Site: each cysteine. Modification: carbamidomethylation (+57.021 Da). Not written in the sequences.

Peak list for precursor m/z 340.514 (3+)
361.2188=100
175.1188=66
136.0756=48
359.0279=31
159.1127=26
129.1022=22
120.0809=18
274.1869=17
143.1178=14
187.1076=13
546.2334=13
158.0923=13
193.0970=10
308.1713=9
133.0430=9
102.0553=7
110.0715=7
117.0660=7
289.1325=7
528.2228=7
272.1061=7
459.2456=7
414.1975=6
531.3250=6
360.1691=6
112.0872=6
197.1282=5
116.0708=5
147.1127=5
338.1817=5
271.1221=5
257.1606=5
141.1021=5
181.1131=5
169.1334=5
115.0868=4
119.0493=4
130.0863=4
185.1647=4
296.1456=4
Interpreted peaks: y1 = 175.12, y2 = 274.19, y3 = 361.22, y3²⁺ = 181.11, y5 = 531.33, b2 = 289.13, b3 = 360.17, b5 = 546.23, y1-NH3 = 158.09, y2-NH3 = 257.16, b2-H2O = 271.12, b2-NH3 = 272.11, b5-H2O = 528.22, a1 = 133.04, int(SV-CO) = 159.11, int(SV) = 187.11, E immonium = 102.06, R-NH3 immonium = 112.09
Match: CKAEGISVR
Assignment confidence: 0.98
Mods: only the fixed ones; Elemental formula: C41H74N14O14S; Calculated mass: 1018.5230 Da; Matched intensity: 58%; Bond coverage: 7 of 8; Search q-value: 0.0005; Precursor neutral mass: 1018.520 Da; Order not fixed by the main ion series: C1-K2

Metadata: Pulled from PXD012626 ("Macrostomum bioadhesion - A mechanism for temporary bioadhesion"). Source organism: Macrostomum lignano. Conditions of this sample: strain: DV1; material: adhesive footprints. Digested with trypsin. Measured on Q Exactive (HCD).